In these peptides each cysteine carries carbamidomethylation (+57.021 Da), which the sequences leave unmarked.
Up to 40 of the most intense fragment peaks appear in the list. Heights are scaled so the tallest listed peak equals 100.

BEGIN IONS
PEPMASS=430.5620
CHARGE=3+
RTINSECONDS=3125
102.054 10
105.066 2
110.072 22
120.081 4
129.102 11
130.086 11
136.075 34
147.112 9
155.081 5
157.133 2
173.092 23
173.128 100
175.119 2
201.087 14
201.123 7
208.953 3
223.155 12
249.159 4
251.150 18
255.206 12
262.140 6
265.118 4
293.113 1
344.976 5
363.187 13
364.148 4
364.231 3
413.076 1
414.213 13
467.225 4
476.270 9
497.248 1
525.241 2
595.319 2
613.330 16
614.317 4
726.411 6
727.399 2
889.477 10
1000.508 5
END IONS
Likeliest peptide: SIAEYLHITDK (near certain)
Elemental formula: C58H92N14O19
Calculated mass: 1288.6663 Da
Precursor error: -1.7 ppm
Matched intensity: 88%
Residues the ladder does not order: S1-I2, A3-E4
Fragment matches: 102.054: immonium E, 110.072: immonium H, 129.102: y1-H2O, 130.086: y1-NH3, 136.075: immonium Y, 147.112: y1, 173.092: y3-H2O²⁺, 173.128: a2, 201.087: internal AE, 201.123: b2, 223.155: internal LH-CO, 251.150: internal LH, 262.140: y2, 265.118: internal EY-CO, 293.113: internal EY, 363.187: y3, 364.148: internal AEY, 364.231: internal LHI, 414.213: internal YLH, 467.225: internal HITD, 476.270: y4, 595.319: y5-H2O, 613.330: y5, 726.411: y6, 889.477: y7, 1000.508: y8-H2O

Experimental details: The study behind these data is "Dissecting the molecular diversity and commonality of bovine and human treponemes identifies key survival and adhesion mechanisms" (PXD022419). Digestion was done with trypsin. Mass spectrometer used: Q Exactive.